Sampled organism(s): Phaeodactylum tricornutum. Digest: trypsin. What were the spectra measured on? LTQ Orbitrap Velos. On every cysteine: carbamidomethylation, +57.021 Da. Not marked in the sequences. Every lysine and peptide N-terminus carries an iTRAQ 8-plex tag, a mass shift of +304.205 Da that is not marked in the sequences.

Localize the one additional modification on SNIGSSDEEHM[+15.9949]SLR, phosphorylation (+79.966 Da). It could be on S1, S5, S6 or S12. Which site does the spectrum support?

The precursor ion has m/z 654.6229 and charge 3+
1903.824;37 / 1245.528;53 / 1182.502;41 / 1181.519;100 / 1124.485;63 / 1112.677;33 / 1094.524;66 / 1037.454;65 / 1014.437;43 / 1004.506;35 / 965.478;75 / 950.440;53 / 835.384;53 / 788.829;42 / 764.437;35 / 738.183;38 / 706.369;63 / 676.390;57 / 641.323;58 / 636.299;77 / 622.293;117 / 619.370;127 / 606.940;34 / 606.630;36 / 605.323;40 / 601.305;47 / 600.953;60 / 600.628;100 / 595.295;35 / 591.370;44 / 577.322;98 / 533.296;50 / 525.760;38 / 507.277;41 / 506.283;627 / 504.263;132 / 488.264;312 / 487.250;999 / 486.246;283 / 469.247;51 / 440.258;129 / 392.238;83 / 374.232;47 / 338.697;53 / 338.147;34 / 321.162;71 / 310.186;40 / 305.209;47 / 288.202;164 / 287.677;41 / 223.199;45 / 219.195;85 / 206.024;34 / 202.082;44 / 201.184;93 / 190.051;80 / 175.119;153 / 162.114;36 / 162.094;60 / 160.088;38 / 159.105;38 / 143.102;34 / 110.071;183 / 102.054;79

The modification lies on S12, hence SNIGSSDEEHM[+15.9949]S[+79.9663]LR. Modification at S12 explains b7 at 965.478 and b8 at 1094.524; modification at S6 does not. Compatible with b7 at 965.478 and b8 at 1094.524: S12. Not compatible: S5. When tested against b1 at 392.238, b2 at 506.283 and b3 at 619.370, the placement at S12 holds and the placement at S1 does not.

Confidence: near certain
Ion assignments: 175.119 is y1, 288.202 is y2, 392.238 is b1, 506.283 is b2, 619.370 is b3, 676.390 is b4, 965.478 is b7, 1094.524 is b8, 504.263 is y4-H3PO4, 641.323 is y5-H3PO4, 321.162 is y5-H3PO4^2, 1014.437 is y8-H3PO4, 591.370 is a3, 102.054 is immonium E, 110.071 is immonium H, 305.209 is whole tag